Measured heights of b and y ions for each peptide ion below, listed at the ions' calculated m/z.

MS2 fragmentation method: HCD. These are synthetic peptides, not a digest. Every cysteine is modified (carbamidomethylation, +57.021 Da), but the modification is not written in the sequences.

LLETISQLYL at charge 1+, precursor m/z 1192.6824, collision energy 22
408.249:20 = y3
457.266:80 = b4
536.308:70 = y4
570.350:180 = b5
623.340:130 = y5
657.382:80 = b6
736.424:60 = y6
785.440:450 = b7
837.472:60 = y7
898.524:1000 = b8
966.514:40 = y8
1061.588:620 = b9

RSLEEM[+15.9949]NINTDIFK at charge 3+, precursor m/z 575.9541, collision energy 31
147.113:260 = y1
294.181:330 = y2
308.158:20 = b5^2
357.224:190 = b3
381.676:100 = b6^2
407.265:110 = y3
438.698:40 = b7^2
486.267:430 = b4
495.240:50 = b8^2
522.292:40 = y4
615.310:470 = b5
623.340:210 = y5
737.383:1000 = y6
762.345:330 = b6
850.467:130 = y7
876.388:600 = b7
964.510:140 = y8

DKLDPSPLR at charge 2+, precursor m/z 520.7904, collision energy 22
175.119:30 = y1
244.129:250 = b2
357.213:200 = b3
385.256:10 = y3
463.277:220 = y8^2
472.240:640 = b4
569.341:1000 = y5
656.325:10 = b6
684.367:380 = y6
797.452:460 = y7
866.462:20 = b8

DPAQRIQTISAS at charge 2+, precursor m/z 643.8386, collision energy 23
106.050:60 = y1
177.087:240 = y2
213.087:50 = b2
264.119:610 = y3
284.124:90 = b3
341.188:20 = b6^2
377.203:130 = y4
405.217:60 = b7^2
412.183:70 = b4
455.741:410 = b8^2
478.251:220 = y5
502.280:20 = y9^2
512.283:580 = b9^2
537.799:90 = y10^2
555.799:920 = b10^2
586.325:80 = y11^2
591.317:420 = b11^2
606.309:100 = y6
681.368:240 = b6
719.393:40 = y7
809.426:440 = b7
875.495:80 = y8
910.474:350 = b8
1003.553:80 = y9
1023.558:1000 = b9
1074.590:30 = y10
1110.590:230 = b10
1181.627:20 = b11

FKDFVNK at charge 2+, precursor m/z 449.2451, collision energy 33
147.113:290 = y1
261.156:750 = y2
276.171:140 = b2
360.224:220 = y3
375.711:270 = y6^2
391.198:220 = b3
507.293:280 = y4
538.266:50 = b4
622.320:1000 = y5
637.334:40 = b5
750.414:310 = y6

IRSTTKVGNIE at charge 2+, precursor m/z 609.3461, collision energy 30
148.060:60 = y1
261.145:290 = y2
270.192:130 = b2
357.224:40 = b3
393.745:50 = b7^2
422.256:130 = b8^2
432.209:140 = y4
458.272:70 = b4
479.277:450 = b9^2
531.277:80 = y5
535.819:1000 = b10^2
552.804:50 = y10^2
559.320:210 = b5
659.372:50 = y6
687.415:380 = b6
786.483:470 = b7
843.505:150 = b8
948.500:140 = y9
957.548:200 = b9

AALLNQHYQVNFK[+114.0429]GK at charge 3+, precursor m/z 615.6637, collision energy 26
143.081:140 = b2
147.113:50 = y1
204.134:40 = y2
256.166:280 = b3
369.250:50 = b4
446.272:40 = y3
483.293:10 = b5
520.270:40 = b9^2
549.291:30 = y8^2
569.804:20 = b10^2
593.341:70 = y4
617.820:120 = y9^2
681.849:90 = y10^2
707.383:140 = y5
738.871:840 = y11^2
795.413:1000 = y12^2
806.452:110 = y6
851.955:720 = y13^2
887.473:110 = y14^2
934.510:50 = y7
1039.532:30 = b9
1097.574:50 = y8
1234.633:20 = y9

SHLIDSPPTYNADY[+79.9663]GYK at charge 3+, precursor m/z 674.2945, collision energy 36
147.113:360 = y1
225.098:1000 = b2
310.176:120 = y2
327.166:40 = b6^2
338.182:820 = b3
367.198:230 = y3
375.693:80 = b7^2
451.266:250 = b4
566.293:300 = b5
610.227:450 = y4
653.325:880 = b6
684.779:40 = y11^2
725.254:420 = y5
750.378:100 = b7
796.291:480 = y6
910.334:450 = y7
948.479:100 = b9
1073.398:210 = y8
1174.445:100 = y9
1271.498:70 = y10

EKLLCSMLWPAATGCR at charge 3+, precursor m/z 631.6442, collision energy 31
175.119:40 = y1
258.145:50 = b2
366.677:580 = y7^2
371.229:70 = b3
392.171:60 = y3
459.716:40 = y8^2
484.313:20 = b4
493.219:130 = y4
564.256:280 = y5
635.293:280 = y6
731.376:10 = b6
732.346:1000 = y7
862.416:80 = b7
918.425:80 = y8
975.500:170 = b8
1031.509:10 = y9
1161.579:80 = b9

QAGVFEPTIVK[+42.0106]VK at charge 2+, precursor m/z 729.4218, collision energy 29
147.113:40 = y1
200.103:210 = b2
246.181:40 = y2
257.124:160 = b3
356.193:150 = b4
413.773:140 = y7^2
416.287:130 = y3
503.261:30 = b5
515.355:100 = y4
628.439:30 = y5
632.304:50 = b6
826.540:1000 = y7
955.582:320 = y8
1102.651:740 = y9
1201.719:50 = y10
1258.741:270 = y11
1329.778:40 = y12

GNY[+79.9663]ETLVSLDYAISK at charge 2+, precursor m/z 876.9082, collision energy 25
147.113:40 = y1
172.072:30 = b2
234.145:160 = y2
347.229:70 = y3
415.101:240 = b3
418.266:90 = y4
544.144:200 = b4
581.329:100 = y5
645.192:100 = b5
696.356:150 = y6
758.276:130 = b6
809.440:130 = y7
857.344:220 = b7
896.472:1000 = y8
995.541:490 = y9
1108.625:200 = y10
1209.672:230 = y11
1338.715:90 = y12

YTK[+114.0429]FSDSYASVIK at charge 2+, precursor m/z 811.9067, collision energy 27
147.113:140 = y1
260.197:190 = y2
265.118:60 = b2
359.265:60 = y3
446.297:120 = y4
507.256:260 = b3
517.334:60 = y5
654.325:130 = b4
679.851:660 = y11^2
730.375:340 = y12^2
767.430:160 = y7
882.457:140 = y8
969.489:820 = y9
1116.557:1000 = y10
1177.516:60 = b9
1358.695:140 = y11
1363.616:60 = b11
1476.701:40 = b12

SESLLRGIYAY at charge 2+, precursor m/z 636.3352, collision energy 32
182.081:1000 = y1
217.082:410 = b2
253.118:490 = y2
304.114:140 = b3
372.206:20 = b7^2
416.182:70 = y3
417.198:30 = b4
428.748:40 = b8^2
510.280:20 = b9^2
686.383:130 = b6
742.388:150 = y6
743.405:220 = b7
855.472:320 = y7
856.489:830 = b8
968.556:130 = y8
1019.552:770 = b9
1055.588:670 = y9
1090.589:530 = b10